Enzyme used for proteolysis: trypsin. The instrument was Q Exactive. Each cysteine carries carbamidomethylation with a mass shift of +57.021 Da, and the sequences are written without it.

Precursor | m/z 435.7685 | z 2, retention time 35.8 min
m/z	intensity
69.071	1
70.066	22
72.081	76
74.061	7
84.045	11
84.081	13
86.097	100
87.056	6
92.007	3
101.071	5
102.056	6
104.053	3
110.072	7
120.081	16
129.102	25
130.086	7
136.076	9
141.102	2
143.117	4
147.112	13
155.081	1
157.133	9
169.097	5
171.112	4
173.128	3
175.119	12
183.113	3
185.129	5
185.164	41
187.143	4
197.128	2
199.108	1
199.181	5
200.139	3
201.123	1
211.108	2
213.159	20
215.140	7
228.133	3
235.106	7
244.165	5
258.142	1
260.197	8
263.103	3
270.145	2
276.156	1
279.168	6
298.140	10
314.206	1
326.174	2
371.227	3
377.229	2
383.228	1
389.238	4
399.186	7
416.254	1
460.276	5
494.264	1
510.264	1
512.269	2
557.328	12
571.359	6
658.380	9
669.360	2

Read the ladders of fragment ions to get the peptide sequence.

The neutral mass of the precursor (m/z 435.7685, 2+) is 869.522 Da.

In the y series, reading runs from the C-terminus and begins at water plus a proton (19.018):
y1 147.112: +128.094 = K
y2 260.197: +113.085 = L/I
y3 389.238: +129.041 = E
y4 460.276: +71.038 = A
y5 557.328: +97.052 = P
y6 658.380: +101.052 = T
The whole peptide (MH+) lies 212.15 above the last y ion, matching possibly L/I + V (order not shown)

b series (read from the N-terminus; start 1.007, a proton):
b2 213.159: +212.152 = possibly L/I + V (order not shown)
b3 314.206: +101.047 = T

From these steps alone: <212.152>TPAELK. Mass does not tell L from I, so L stands for either.

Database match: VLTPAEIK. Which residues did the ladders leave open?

VL weighs 212.152, for the gap of 212.152.
Its calculated mass is 869.522 Da, and the precursor gives 869.522.

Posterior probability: 0.99
Matched peaks: 147.112 [y1 +K], 260.197 [y2 +I], 389.238 [y3 +E], 460.276 [y4 +A], 557.328 [y5 +P], 279.168 [y5²⁺], 658.380 [y6 +T], 213.159 [b2 +VL], 314.206 [b3 +T], 129.102 [y1-H2O], 130.086 [y1-NH3], 371.227 [y3-H2O], 377.229 [y7-H2O²⁺], 185.164 [a2], 141.102 [int PA-CO], 169.097 [int PA], 171.112 [int TP-CO], 187.143 [int LT-CO], 197.128 [int LT-H2O], 199.108 [int TP], 215.140 [int LT], 270.145 [int TPA], 298.140 [int PAE], 383.228 [int LTPA], 399.186 [int TPAE], 70.066 [imm P], 72.081 [imm V], 74.061 [imm T], 84.045 [imm E-H2O], 84.081 [imm K-NH3], 86.097 [imm L/I], 102.056 [imm E]